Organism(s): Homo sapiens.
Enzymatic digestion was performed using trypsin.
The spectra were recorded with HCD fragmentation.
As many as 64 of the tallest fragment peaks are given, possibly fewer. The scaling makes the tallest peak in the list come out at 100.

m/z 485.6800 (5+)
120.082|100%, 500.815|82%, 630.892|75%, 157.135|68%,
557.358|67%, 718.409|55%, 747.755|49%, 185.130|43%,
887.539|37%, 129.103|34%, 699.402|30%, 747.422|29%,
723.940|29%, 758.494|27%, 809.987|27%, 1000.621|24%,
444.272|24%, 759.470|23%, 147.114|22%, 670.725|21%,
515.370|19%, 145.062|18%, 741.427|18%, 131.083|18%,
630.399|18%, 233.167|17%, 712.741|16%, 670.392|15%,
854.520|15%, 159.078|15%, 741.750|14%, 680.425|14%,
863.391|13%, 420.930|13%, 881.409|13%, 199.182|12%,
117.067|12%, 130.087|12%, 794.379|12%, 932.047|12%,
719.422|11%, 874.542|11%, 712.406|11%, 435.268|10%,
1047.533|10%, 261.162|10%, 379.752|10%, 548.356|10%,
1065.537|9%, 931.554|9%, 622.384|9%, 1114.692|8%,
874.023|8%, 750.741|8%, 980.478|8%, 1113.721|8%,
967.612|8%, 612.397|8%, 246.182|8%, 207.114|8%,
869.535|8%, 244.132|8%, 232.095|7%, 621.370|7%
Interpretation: LASGSFDKTASVFLLEKDRLVK
ID confidence: 99%
Modifications: none
Molecular formula: C110H182N28O33
Calculated mass: 2423.3424 Da
Precursor error: +8.7 ppm
Backbone bonds with an ion: 18 of 21
From protein: THO complex subunit 3 (THOC3, Q96J01)
Position in protein: 70-91
Organism: Homo sapiens
Residues whose order the peaks leave open: L1-A2, D7-K8, R19-L20
Marked peaks: [(117.067, "internal-SG-28"), (120.082, "imm(F)"), (129.103, "y1-18"), (130.087, "y1-17"), (131.083, "internal-AS-28"), (145.062, "internal-SG"), (147.114, "y1"), (157.135, "a2"), (159.078, "internal-AS"), (185.130, "b2"), (232.095, "internal-SGS"), (233.167, "internal-FL-28"), (244.132, "internal-DK"), (246.182, "y2"), (261.162, "internal-FL"), (379.752, "y6^2+"), (420.930, "y10^3+"), (435.268, "y7-18^2+"), (444.272, "y7^2+"), (500.815, "y8^2+"), (515.370, "y4"), (548.356, "y9-18^2+"), (557.358, "y9^2+"), (621.370, "y16^3+"), (622.384, "y10-17^2+"), (630.399, "y5"), (630.892, "y10^2+"), (670.392, "y17^3+"), (670.725, "y17^3+ iso1"), (680.425, "y11^2+"), (699.402, "y18^3+"), (718.409, "y19^3+"), (723.940, "y12^2+"), (747.422, "y20^3+"), (747.755, "y20^3+ iso1"), (758.494, "y6"), (759.470, "y13^2+"), (809.987, "y14^2+"), (869.535, "y7-18"), (887.539, "y7"), (931.554, "y16^2+"), (1000.621, "y8"), (1065.537, "b11")]